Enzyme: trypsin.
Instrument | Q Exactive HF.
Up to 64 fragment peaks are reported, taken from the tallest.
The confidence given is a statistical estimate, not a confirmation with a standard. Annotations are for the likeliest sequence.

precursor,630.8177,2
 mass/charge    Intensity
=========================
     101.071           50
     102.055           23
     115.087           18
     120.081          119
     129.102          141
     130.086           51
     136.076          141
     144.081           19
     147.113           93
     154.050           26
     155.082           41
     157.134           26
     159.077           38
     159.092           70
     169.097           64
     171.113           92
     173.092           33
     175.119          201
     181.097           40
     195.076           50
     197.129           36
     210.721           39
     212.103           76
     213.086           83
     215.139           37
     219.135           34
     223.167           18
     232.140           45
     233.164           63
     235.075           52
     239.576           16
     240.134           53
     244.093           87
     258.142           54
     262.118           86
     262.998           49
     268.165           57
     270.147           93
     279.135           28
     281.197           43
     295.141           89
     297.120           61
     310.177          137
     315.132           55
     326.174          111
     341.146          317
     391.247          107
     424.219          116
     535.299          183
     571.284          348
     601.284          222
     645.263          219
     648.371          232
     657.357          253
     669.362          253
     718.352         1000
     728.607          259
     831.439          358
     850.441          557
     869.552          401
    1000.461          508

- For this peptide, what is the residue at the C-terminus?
  The residue is lysine (K).

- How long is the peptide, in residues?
  Residue count: 10.

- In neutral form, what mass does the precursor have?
  The m/z less the proton mass (1.00728), all multiplied by 2, is 1259.621 Da.

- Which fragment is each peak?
  147.113 -> y1; 310.177 -> y2; 424.219 -> y3; 571.284 -> y4; 718.352 -> y5; 831.439 -> y6; 129.102 -> y1-H2O; 130.086 -> y1-NH3; 213.086 -> b2-H2O; 341.146 -> b3-H2O; 102.055 -> a1; 101.071 -> imm(Q); 120.081 -> imm(F); 136.076 -> imm(Y)

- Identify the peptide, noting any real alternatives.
  1. ETQAIFFNYK (near certain, 99%)

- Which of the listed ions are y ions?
  y1, y2, y3, y4, y5 and y6.

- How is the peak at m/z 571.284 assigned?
  The m/z 571.284 peak is y4, meaning the last 4 residues (FNYK), charge 1+.

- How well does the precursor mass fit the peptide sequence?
  Theory gives m/z 630.8166; the error is then +1.8 ppm.